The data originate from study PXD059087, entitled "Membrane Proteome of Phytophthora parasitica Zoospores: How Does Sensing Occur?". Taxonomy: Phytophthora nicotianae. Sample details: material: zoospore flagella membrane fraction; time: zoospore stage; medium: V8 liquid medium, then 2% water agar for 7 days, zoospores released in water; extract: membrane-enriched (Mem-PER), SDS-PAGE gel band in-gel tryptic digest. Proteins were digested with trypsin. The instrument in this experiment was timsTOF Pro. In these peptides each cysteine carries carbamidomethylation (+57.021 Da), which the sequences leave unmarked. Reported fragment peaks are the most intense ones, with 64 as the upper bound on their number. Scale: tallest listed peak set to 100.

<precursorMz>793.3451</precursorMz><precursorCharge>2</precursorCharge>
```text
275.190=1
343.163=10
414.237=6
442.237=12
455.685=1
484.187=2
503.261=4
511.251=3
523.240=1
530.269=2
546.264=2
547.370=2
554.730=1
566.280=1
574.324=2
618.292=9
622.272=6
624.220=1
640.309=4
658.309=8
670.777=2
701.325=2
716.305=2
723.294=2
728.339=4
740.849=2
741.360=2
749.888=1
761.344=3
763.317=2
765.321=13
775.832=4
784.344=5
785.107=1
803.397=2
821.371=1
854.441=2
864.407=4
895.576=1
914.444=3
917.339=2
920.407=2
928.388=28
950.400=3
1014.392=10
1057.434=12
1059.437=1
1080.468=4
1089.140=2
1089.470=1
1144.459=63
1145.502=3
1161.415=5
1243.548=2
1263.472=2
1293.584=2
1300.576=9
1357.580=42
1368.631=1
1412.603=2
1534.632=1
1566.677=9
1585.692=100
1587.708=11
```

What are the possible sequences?
DLGGVSEYM[Oxidation]DGGDVR (99%)

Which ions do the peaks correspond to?
343.163: b4, 414.237: a5, 442.237: b5, 503.261: y5, 511.251: b6-H2O, 618.292: y6, 622.272: y11++, 658.309: b7, 670.777: y13-NH3++, 701.325: y7-CH4SO, 765.321: y7, 784.344: precursor-H2O++, 821.371: b8, 928.388: y8, 950.400: b9-H2O, 1057.434: y9, 1080.468: y10-CH4SO, 1144.459: y10, 1243.548: y11, 1293.584: y13-CH4SO, 1300.576: y12, 1357.580: y13, 1585.692: precursor

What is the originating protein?
Serine/threonine-protein kinase drkC (AM587_10014057, A0A0W8C7H9), residues 156 to 170; the same sequence is also encoded elsewhere (other genes: 1).

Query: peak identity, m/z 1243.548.
The peak at m/z 1243.548 is the ion y11, which here means the last 11 residues (VSEYMDGGDVR), charge 1+.